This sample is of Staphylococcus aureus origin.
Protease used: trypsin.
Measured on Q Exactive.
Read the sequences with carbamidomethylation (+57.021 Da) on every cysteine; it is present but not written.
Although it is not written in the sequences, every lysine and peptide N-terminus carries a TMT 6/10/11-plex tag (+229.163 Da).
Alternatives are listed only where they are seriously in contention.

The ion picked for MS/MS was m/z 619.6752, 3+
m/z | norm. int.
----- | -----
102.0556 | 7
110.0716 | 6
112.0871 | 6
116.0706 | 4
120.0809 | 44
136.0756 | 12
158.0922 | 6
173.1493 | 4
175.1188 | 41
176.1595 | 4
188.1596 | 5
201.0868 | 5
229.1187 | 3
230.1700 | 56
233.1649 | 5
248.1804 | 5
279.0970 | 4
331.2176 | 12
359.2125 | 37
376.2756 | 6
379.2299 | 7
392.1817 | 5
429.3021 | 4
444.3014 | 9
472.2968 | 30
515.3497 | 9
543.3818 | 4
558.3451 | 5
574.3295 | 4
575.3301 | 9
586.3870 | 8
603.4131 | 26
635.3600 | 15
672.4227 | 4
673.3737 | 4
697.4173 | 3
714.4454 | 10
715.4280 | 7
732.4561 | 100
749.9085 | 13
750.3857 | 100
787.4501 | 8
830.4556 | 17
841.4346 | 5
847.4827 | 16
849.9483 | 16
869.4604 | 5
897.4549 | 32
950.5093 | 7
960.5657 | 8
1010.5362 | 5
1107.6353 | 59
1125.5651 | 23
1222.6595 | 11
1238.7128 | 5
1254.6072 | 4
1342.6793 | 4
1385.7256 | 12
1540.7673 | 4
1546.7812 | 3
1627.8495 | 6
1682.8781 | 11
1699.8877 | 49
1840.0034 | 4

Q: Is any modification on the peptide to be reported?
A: Nope.

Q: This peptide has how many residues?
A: Number of residues: 11.

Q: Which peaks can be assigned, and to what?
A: 102.06 -> E immonium, 112.09 -> R-NH3 immonium, 120.08 -> F immonium, 136.08 -> Y immonium, 158.09 -> y1-NH3, 175.12 -> y1, 201.09 -> int EA, 229.12 -> int ID, 230.17 -> whole tag, 279.10 -> int YD, 331.22 -> a1, 359.21 -> b1, 392.18 -> int IYD, 429.30 -> int AK, 444.30 -> a2, 472.30 -> b2, 515.35 -> y2-NH3, 558.35 -> int EAK, 586.39 -> y3-NH3, 603.41 -> y3, 635.36 -> b3, 673.37 -> int DEAK, 714.45 -> y4-H2O, 715.43 -> y4-NH3, 732.46 -> y4, 749.91 -> y10^2, 750.39 -> b4, 830.46 -> y5-NH3, 847.48 -> y5, 869.46 -> a5, 897.45 -> b5, 960.57 -> y6, 1010.54 -> b6, 1107.64 -> y7, 1125.57 -> b7, 1222.66 -> y8, 1254.61 -> b8, 1385.73 -> y9

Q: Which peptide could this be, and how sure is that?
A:
1. EIYDFIDEAKR [0.99]